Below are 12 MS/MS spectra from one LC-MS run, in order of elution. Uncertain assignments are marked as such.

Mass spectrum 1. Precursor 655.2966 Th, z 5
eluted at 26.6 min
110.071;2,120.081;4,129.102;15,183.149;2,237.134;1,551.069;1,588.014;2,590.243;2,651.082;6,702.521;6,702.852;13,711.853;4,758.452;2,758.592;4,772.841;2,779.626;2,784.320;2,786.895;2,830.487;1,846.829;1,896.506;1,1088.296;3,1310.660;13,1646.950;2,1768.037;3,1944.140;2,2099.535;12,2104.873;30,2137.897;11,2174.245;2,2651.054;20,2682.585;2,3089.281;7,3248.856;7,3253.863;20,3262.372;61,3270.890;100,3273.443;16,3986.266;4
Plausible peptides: none found
Precursor neutral mass: 3271.447 Da

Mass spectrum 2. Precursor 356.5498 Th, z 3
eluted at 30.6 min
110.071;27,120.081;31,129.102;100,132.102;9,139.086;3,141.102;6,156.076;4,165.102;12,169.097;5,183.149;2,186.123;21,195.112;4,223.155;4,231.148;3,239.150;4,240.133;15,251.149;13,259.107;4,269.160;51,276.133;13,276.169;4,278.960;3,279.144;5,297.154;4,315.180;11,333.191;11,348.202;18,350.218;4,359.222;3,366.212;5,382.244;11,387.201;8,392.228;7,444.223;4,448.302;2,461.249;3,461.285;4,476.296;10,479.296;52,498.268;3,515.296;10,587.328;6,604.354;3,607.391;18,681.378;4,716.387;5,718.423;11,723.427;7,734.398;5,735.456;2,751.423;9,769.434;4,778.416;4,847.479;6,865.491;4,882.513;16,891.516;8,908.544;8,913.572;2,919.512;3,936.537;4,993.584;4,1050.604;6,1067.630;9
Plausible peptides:
1. GKFQKPLHL | 0.99
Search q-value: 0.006
Precursor neutral mass: 1066.628 Da
Annotated peaks:
immonium H	110.071
immonium F	120.081
y1	132.102
b2-NH3	169.097
b2	186.123
y2-H2O	251.149
y2	269.160
int. FQ	276.133
int. KF	276.169
b3-H2O	315.180
b3	333.191
int. PLH	348.202
y3	382.244
b4-NH3	444.223
b4	461.249
y4-H2O	461.285
int. KPLH	476.296
y4	479.296
y5	607.391
y6-NH3	718.423
y6	735.456
y7-NH3	865.491
y7	882.513
a8	908.544
b8-NH3	919.512
b8	936.537
y8-NH3	993.584
p	1067.630

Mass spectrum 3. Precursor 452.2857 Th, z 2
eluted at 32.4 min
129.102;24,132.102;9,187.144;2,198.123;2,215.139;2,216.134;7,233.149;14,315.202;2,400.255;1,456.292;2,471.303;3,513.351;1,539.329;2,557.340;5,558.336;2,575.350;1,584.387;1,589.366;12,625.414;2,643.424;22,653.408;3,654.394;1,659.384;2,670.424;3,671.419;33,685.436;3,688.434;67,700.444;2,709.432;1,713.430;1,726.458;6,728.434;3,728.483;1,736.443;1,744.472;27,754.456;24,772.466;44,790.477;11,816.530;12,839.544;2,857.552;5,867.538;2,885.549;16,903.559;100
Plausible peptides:
1. SKVRSLTL | 0.98
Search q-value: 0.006
Precursor neutral mass: 902.557 Da
Annotated peaks:
y1	132.102
b2-H2O	198.123
y2-H2O	215.139
b2	216.134
y2	233.149
b3	315.202
y7-NH3^2	400.255
int. VRSL	456.292
b4	471.303
b5	558.336
y5	589.366
a6	643.424
b6-H2O	653.408
b6-NH3	654.394
y6-H2O	670.424
b6	671.419
y6	688.434
a7	744.472
b7-H2O	754.456
b7	772.466
y7	816.530
p	903.559

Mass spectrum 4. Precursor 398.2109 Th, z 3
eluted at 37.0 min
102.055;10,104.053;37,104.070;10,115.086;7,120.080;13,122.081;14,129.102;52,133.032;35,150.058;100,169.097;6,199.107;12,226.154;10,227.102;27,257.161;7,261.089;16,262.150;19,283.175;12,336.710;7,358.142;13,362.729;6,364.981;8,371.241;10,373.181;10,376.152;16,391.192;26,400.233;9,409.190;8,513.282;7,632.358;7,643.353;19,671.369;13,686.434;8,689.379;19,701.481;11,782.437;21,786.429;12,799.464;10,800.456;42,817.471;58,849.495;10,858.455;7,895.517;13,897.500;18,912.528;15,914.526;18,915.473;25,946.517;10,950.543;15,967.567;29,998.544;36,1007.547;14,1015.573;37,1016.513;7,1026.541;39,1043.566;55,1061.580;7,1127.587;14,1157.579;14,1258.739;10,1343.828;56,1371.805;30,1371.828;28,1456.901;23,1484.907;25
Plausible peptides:
1. KGPKFKMPEM | 0.90
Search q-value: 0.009
Precursor neutral mass: 1191.611 Da
Annotated peaks:
immonium E	102.055
immonium M	104.053
immonium F	120.080
y1	150.058
b2-NH3	169.097
y2-H2O	261.089
b3	283.175
y3-H2O	358.142
y3	376.152
b7-H2O^2	400.233
b9-H2O^2	513.282
int. PKFKM	632.358
b6	686.434
b7-H2O	799.464
b7	817.471
b8-NH3	897.500
b8	914.526
a9	1015.573
b9-NH3	1026.541
b9	1043.566

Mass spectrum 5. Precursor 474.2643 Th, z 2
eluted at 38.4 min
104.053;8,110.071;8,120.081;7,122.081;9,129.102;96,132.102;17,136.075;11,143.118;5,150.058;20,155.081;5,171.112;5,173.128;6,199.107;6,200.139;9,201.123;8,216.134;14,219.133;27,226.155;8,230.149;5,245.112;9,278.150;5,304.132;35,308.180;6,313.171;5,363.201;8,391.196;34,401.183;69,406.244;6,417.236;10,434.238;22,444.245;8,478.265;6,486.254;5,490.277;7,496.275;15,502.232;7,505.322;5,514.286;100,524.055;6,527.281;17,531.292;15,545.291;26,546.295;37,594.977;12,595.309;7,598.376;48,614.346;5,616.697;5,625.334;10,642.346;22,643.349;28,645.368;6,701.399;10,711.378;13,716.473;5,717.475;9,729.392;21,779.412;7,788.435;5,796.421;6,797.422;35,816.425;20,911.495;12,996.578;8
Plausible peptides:
1. AKAYPPTSL | 0.85
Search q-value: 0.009
Precursor neutral mass: 946.514 Da
Annotated peaks:
y1	132.102
immonium Y	136.075
b2	200.139
y2-H2O	201.123
y2	219.133
int. KAY	363.201
a4	406.244
y4	417.236
b4	434.238
y5-H2O	496.275
y5	514.286
b5	531.292
a7	701.399
b7-H2O	711.378
b7	729.392
b8	816.425

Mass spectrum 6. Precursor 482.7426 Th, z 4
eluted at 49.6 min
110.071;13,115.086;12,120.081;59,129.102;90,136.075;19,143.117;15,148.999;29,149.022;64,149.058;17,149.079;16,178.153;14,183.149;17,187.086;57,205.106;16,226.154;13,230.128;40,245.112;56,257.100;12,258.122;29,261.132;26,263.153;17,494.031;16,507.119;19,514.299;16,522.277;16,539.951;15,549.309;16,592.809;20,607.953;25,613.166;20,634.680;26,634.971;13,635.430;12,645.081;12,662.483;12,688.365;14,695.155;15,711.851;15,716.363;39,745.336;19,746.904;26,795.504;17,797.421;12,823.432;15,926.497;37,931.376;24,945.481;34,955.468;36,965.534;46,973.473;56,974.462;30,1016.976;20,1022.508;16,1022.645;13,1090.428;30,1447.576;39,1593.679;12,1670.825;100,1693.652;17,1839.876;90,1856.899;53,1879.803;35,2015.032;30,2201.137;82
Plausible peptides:
1. AWGAFRHFPLEQDKPE | 0.90
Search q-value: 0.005
Precursor neutral mass: 1926.941 Da
Annotated peaks:
immonium H	110.071
immonium F	120.081
a2	230.128
y2	245.112
b2	258.122
b12-H2O^2	711.851
y6	745.336
a8	945.481
y8	955.468
b8	973.473
y14	1670.825
y15-NH3	1839.876
y15	1856.899

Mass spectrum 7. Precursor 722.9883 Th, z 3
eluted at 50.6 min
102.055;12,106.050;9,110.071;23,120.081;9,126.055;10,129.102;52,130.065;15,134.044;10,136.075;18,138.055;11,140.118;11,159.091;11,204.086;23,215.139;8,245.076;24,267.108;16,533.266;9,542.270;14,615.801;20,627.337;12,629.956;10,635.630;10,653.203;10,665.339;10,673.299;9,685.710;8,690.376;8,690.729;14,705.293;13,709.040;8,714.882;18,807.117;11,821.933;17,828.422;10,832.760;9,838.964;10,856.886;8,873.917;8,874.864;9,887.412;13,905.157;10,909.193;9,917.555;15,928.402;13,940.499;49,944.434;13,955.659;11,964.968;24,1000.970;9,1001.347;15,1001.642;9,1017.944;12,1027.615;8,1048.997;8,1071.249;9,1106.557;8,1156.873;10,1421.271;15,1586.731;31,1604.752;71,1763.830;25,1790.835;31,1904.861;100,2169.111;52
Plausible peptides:
1. EHFKGYEYVSHINWNED | 0.80
Precursor neutral mass: 2165.943 Da
Annotated peaks:
a1	102.055
immonium H	110.071
immonium F	120.081
y1	134.044
immonium Y	136.075
immonium W	159.091
y2-H2O	245.076
b2	267.108
b4	542.270
b14-NH3^2	887.412
b15-NH3^2	944.434
b13-H2O	1586.731
b13	1604.752
b14	1790.835
b15	1904.861

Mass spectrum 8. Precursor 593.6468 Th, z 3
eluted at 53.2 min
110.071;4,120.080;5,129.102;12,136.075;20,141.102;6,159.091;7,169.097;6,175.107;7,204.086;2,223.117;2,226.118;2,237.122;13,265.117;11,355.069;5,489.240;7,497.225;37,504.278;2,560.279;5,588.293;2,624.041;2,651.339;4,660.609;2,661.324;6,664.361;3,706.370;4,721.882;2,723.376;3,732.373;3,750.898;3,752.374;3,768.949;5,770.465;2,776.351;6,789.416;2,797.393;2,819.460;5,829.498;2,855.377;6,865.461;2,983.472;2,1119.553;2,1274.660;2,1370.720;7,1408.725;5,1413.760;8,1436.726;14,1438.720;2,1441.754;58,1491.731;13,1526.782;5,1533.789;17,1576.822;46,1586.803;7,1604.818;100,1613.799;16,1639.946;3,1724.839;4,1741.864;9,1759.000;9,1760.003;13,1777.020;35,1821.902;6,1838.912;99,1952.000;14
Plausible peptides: not identified
Precursor neutral mass: 1777.919 Da
Some peaks fit a peptide that may have been co-isolated: TTVKFEIWDTAGQER (3+, m/z 594.30): y4 489.240, y5 560.279, y6 661.324, y7 776.351, b7 819.460

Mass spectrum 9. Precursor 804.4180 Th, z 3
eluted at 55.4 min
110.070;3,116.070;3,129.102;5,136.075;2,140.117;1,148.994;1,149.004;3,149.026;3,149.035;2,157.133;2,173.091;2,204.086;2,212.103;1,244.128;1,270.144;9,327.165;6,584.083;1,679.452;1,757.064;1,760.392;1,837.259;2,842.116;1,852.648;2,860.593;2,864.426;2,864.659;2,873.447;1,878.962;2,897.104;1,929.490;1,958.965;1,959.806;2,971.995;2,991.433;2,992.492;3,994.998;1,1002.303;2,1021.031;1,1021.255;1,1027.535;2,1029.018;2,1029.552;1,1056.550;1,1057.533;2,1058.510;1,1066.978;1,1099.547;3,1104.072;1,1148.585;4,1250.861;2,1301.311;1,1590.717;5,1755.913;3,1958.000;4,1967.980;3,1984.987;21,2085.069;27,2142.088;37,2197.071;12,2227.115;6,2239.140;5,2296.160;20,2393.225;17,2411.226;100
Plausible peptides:
1. ALDKWTEYRITAVAHTEVGPGP | 0.90
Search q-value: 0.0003
Precursor neutral mass: 2410.232 Da
Annotated peaks:
immonium H	110.070
y1	116.070
immonium Y	136.075
a2	157.133
y2	173.091
int. GPG	212.103
y3	270.144
y4	327.165
y9	864.426
y18^2	992.492
y19^2	1056.550
b21^2	1148.585
b15	1755.913
b17-H2O	1967.980
b18	2085.069
b19	2142.088
y20	2227.115
b20	2239.140
b21	2296.160
p	2411.226

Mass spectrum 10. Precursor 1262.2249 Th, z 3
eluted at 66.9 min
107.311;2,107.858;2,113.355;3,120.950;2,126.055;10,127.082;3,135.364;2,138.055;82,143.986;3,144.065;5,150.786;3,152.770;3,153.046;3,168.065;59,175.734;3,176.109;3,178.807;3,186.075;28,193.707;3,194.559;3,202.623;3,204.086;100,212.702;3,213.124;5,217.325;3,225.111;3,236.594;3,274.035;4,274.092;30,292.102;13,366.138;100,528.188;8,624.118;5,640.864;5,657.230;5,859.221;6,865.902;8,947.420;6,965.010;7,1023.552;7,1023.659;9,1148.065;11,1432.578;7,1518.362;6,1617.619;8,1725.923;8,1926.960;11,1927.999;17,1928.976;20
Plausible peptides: unknown
Precursor neutral mass: 3783.653 Da

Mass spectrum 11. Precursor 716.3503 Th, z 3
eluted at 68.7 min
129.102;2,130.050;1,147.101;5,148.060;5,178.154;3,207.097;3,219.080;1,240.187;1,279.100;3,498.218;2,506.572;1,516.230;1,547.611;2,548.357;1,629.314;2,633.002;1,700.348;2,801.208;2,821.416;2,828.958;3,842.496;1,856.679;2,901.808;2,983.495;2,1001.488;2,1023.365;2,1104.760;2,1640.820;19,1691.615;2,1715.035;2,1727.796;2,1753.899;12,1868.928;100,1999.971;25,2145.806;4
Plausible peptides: no confident match
Precursor neutral mass: 2146.029 Da

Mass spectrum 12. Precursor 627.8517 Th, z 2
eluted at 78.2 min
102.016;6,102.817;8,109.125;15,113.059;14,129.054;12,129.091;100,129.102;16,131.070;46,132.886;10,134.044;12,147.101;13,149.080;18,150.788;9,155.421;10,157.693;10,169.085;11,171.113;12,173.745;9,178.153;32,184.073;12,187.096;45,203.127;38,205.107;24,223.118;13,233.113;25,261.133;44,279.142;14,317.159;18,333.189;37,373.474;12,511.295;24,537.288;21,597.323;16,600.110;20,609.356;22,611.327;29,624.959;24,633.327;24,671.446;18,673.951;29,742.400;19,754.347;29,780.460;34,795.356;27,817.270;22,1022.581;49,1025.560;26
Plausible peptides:
1. VAAALSPLGIEVD | 0.90
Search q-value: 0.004
Precursor neutral mass: 1253.689 Da
Annotated peaks:
y1	134.044
b2	171.113
y2	233.113
y7	742.400
b9	780.460
b11	1022.581

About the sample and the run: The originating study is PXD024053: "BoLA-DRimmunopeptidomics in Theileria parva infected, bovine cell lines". Material from Bos taurus was analysed. No protease step here; the peptides were measured undigested.